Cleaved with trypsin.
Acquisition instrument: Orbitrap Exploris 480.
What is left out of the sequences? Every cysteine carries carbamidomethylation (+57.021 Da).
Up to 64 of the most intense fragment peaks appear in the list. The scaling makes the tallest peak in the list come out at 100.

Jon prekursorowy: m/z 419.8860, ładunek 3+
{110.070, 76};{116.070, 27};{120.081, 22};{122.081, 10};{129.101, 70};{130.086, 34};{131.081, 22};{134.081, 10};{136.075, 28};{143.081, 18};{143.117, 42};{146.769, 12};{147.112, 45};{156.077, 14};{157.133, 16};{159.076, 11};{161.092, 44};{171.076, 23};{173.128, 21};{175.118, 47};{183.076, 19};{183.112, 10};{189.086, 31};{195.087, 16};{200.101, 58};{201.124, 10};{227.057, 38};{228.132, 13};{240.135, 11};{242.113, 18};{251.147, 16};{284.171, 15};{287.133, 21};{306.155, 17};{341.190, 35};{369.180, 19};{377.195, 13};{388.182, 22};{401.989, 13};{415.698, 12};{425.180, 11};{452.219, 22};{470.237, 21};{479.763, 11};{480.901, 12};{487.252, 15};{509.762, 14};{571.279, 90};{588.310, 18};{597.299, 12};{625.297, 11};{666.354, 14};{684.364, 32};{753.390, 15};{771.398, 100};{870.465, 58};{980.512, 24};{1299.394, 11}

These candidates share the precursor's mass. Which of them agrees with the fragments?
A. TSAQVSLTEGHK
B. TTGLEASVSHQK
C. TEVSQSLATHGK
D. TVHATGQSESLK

A fits best. Per candidate, the matched b and y ions number 11 for A, 1 for B, 2 for C and 2 for D.

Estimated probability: 0.99
Matched peaks: 110.07 (immonium H); 129.10 (y(1)-18); 130.09 (y(1)-17); 131.08 (internal SA-28); 147.11 (y(1)); 159.08 (internal SA); 161.09 (a(2)); 171.08 (b(2)-18); 173.13 (internal SL-28); 183.11 (internal SL-18); 189.09 (b(2)); 195.09 (internal GH); 200.10 (internal AQ); 201.12 (internal SL); 228.13 (internal QV); 242.11 (b(3)-18); 284.17 (y(2)); 287.13 (internal SAQ); 341.19 (y(3)); 377.20 (y(7)-18(2+)); 388.18 (b(4)); 452.22 (y(4)-18); 470.24 (y(4)); 487.25 (b(5)); 571.28 (y(5)); 666.35 (y(6)-18); 684.36 (y(6)); 753.39 (y(7)-18); 771.40 (y(7)); 870.47 (y(8)); 980.51 (y(9)-18)